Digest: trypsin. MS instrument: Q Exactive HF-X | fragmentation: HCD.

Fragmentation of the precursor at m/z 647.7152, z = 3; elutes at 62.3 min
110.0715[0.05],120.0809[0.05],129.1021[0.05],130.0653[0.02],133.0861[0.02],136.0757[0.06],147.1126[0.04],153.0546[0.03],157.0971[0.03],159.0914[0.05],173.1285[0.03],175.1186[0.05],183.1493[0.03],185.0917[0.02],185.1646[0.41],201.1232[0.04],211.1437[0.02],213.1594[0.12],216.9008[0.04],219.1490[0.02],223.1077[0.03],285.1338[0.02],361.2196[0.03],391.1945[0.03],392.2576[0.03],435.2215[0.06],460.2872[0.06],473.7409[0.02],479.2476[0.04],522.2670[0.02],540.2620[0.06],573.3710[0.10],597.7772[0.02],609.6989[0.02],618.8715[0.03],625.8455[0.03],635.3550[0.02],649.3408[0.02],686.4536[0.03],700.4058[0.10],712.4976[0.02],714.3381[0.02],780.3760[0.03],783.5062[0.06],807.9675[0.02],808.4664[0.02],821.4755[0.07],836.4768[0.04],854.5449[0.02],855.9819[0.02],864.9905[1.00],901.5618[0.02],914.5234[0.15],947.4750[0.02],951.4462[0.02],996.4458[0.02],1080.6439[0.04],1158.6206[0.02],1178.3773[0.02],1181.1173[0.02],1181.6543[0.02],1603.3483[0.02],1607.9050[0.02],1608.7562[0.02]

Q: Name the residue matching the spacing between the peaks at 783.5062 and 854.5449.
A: Gap: 71.0387 | Match: alanine (A) | Residue mass: 71.0371

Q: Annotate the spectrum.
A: {"immonium Y": 136.0757, "y1": 175.1186, "PI-CO internal": 183.1493, "a2": 185.1646, "PI internal": 211.1437, "b2": 213.1594, "y3": 361.2196, "y7^2+": 392.2576, "y4": 460.2872, "y5": 573.3710, "y11^2+": 618.8715, "SK(+114.04)YR internal": 649.3408, "y6": 686.4536, "y12^2+": 700.4058, "y7": 783.5062, "y13^2+": 821.4755, "y8": 854.5449, "y14-H2O^2+": 855.9819, "y14^2+": 864.9905, "y15^2+": 914.5234, "y10": 1080.6439, "b9": 1158.6206}

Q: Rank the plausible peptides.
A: LVSK(+114.04)YRPEAPILVVSR
Confidence: secure

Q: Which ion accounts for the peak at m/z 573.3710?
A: m/z 573.3710 is labelled y5, which refers to the last 5 residues (LVVSR), charge 1+.

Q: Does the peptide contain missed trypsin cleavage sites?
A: Missed sites: 0.

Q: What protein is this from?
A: Pyruvate kinase (A0A0F7SM74), residues 424 to 439.